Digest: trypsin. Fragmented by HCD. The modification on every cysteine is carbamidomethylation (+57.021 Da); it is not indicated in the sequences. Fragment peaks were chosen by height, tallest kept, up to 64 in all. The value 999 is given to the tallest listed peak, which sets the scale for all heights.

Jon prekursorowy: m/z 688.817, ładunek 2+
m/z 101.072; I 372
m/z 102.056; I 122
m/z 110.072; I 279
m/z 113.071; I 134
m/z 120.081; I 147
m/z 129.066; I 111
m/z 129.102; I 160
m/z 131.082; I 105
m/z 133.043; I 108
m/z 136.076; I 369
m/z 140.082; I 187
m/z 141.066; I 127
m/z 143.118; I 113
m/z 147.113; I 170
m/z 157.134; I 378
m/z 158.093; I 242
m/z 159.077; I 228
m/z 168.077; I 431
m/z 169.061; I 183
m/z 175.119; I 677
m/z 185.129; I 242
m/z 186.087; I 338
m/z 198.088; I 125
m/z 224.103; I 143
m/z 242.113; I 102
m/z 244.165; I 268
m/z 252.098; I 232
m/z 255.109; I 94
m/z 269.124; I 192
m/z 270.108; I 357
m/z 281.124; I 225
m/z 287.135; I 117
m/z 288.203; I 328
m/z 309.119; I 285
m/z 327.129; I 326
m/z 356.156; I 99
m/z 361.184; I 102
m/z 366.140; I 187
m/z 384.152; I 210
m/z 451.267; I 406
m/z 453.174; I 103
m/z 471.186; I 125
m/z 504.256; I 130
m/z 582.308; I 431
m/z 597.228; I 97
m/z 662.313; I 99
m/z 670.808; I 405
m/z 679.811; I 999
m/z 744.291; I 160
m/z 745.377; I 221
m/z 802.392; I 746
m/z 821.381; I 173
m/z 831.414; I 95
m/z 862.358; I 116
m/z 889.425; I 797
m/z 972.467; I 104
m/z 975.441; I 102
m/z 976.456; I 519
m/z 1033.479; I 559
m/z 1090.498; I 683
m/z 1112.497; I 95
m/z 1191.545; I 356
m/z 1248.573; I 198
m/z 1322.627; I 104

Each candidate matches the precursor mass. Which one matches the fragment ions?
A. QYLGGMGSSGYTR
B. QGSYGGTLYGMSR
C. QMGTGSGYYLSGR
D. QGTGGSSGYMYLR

The answer is D, QGTGGSSGYMYLR. Matched b and y ions: 2 for A, 4 for B, 2 for C and 14 for D.

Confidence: firm, 99%
Ions assigned: y1 = 175.119; y2 = 288.203; y3 = 451.267; y4 = 582.308; y5 = 745.377; y6 = 802.392; y7 = 889.425; y8 = 976.456; y9 = 1033.479; y10 = 1090.498; y11 = 1191.545; y12 = 1248.573; b2 = 186.087; b3 = 287.135; b2-H2O = 168.077; b2-NH3 = 169.061; b3-H2O = 269.124; b3-NH3 = 270.108; b4-NH3 = 327.129; b5-NH3 = 384.152; b6-NH3 = 471.186; a1 = 101.072; a2 = 158.093; parent-H2O++ = 679.811; int. GT-CO = 131.082; int. GT-H2O = 141.066; int. GT = 159.077; Y immonium = 136.076